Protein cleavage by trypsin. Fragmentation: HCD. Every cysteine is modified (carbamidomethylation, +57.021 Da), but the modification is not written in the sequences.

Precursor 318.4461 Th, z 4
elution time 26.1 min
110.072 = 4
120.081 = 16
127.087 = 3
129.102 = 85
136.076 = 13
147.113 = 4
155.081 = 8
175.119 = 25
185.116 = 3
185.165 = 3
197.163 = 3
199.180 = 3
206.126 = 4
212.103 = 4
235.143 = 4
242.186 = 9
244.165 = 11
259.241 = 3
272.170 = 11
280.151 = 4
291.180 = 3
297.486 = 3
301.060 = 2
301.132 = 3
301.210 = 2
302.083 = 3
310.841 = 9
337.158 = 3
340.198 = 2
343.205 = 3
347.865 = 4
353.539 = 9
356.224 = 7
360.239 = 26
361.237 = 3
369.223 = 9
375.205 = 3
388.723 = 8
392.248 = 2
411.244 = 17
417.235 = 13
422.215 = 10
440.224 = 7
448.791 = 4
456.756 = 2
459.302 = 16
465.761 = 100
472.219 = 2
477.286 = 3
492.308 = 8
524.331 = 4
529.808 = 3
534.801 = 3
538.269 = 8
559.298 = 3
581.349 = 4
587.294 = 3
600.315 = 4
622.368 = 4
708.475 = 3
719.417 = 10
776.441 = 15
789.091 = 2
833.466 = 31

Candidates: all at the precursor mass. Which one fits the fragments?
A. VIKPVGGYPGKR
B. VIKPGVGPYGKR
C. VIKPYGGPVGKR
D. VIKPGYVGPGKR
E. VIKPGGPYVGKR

(E)
Count of matched b and y ions: 8 for A, 10 for B, 9 for C, 10 for D and 13 for E.

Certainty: very strong
Interpreted peaks: int(PG-CO) at 127.087, imm(Y) at 136.076, int(PG) at 155.081, y1 at 175.119, a2 at 185.165, int(PGG) at 212.103, int(IK) at 242.186, y9+++ at 310.841, int(KPGG) at 340.198, y3-NH3 at 343.205, y10+++ at 353.539, y3 at 360.239, y7++ at 388.723, y8++ at 417.235, y4 at 459.302, y9++ at 465.761, int(PGGPY) at 472.219, y10++ at 529.808, y5 at 622.368, y6 at 719.417, y7 at 776.441, y8 at 833.466